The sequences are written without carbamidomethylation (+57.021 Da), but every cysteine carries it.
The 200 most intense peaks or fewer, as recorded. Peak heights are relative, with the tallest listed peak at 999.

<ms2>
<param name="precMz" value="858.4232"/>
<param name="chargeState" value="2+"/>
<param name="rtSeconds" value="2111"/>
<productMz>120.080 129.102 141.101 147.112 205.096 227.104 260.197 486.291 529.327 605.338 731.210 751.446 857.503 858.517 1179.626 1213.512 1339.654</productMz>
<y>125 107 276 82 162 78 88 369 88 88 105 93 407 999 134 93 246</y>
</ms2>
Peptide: GFATCAEDIKHPELK
Probability: 0.99
Monoisotopic mass: 1714.8349 Da
Precursor error: -1.8 ppm
Intensity explained: 47%
Precursor neutral mass: 1714.832 Da
Order not fixed by the main ion series: G1-F2, A3-T4, A6-I9, K10-H11, P12-E13
Matched peaks: 147.11 is y1, 260.20 is y2, 486.29 is y4, 751.45 is y6, 1179.63 is y10, 1339.65 is y11, 205.10 is b2, 129.10 is y1-H2O, 605.34 is y5-H2O, 1213.51 is b11-NH3, 227.10 is int. PE, 120.08 is Imm-F

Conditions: Protease for the digest: trypsin. Which instrument and fragmentation? Q Exactive and HCD.